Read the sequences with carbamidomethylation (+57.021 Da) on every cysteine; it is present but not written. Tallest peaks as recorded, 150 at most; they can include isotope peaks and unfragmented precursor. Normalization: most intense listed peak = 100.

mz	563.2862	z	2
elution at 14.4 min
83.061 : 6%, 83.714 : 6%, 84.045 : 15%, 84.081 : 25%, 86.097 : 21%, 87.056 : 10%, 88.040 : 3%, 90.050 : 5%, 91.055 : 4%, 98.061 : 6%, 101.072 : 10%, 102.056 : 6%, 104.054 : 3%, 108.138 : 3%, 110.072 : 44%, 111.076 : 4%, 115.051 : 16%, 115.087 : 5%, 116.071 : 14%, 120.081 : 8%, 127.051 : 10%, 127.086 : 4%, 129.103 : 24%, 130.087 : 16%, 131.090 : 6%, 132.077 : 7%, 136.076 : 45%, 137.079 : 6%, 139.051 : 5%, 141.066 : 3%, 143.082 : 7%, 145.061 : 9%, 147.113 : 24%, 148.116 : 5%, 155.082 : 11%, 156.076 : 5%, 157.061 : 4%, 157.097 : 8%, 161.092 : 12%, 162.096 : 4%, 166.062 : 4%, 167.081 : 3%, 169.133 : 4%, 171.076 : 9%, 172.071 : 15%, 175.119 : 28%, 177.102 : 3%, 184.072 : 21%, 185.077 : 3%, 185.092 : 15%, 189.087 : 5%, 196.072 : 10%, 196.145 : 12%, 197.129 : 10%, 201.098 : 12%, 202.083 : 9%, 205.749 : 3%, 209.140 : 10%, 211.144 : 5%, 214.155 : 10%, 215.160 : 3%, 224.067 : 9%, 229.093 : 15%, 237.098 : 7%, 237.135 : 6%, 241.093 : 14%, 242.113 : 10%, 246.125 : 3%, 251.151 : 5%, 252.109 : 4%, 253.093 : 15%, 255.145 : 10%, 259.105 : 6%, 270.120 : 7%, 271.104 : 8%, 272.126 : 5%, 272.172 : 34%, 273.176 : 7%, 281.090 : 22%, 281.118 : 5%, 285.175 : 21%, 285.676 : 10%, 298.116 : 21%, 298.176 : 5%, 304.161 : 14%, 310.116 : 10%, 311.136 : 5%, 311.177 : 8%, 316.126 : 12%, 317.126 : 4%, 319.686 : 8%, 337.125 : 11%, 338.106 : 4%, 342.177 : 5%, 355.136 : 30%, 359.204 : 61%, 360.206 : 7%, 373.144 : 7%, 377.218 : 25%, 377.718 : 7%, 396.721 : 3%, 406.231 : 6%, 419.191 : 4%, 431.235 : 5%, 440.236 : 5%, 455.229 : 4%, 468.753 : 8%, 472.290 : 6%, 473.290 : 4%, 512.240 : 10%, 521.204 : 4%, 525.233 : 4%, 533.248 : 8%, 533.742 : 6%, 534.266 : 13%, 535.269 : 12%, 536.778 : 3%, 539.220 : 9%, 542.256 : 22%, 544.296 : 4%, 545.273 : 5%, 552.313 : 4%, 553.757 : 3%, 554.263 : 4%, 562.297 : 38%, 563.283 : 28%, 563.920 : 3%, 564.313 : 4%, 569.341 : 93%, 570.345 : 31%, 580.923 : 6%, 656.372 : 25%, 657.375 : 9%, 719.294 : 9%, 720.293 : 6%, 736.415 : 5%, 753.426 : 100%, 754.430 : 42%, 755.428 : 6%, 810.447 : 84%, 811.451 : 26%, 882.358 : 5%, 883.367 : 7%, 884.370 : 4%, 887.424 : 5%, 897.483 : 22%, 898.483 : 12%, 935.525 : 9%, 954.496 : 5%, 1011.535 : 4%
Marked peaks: 175.119 y1 +R, 272.172 y2 +P, 359.204 y3 +S, 472.290 y4 +I, 569.341 y5 +P, 656.372 y6 +S, 753.426 y7 +P, 377.218 y7(2+), 810.447 y8 +G, 897.483 y9 +S, 954.496 y10 +G, 115.051 b2 +GG, 172.071 b3 +G, 229.093 b4 +G, 316.126 b5 +S, 373.144 b6 +G, 255.145 y2-NH3, 342.177 y3-NH3, 552.313 y5-NH3, 319.686 y6-H2O(2+), 396.721 y8-H2O(2+), 440.236 y9-H2O(2+), 468.753 y10-H2O(2+), 298.116 b5-H2O, 355.136 b6-H2O, 539.220 b8-H2O, 87.056 a2, 201.098 a4, 563.283 precursor(2+), 127.051 internal GS-H2O, 127.086 internal GP-CO, 145.061 internal GS, 155.082 internal GP, 157.097 internal PS-CO, 167.081 internal PS-H2O, 184.072 internal GGS-H2O, 185.092 internal PS, 202.083 internal GGS, 211.144 internal PI, 242.113 internal SGP, 259.105 internal GGGS, 298.176 internal SPI, 86.097 Imm-L/I, 185.077 internal GGS-H2O isotope, 273.176 y2 isotope, 317.126 b5 isotope, 360.206 y3 isotope, 377.718 y7(2+) isotope, 570.345 y5 isotope, 657.375 y6 isotope, 754.430 y7 isotope, 755.428 y7 2nd isotope, 811.451 y8 isotope, 898.483 y9 isotope
First choice: GGGGSGPSPISPR
Certainty: very strong
Molecular formula: C46H76N16O17 | Theoretical neutral mass: 1124.5574 Da | Cleavages seen: 11 of 12 | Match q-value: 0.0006 | Neutral mass: 1124.558 Da | Order taken from the database: none

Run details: Protein cleavage by trypsin. Fragmentation method: HCD.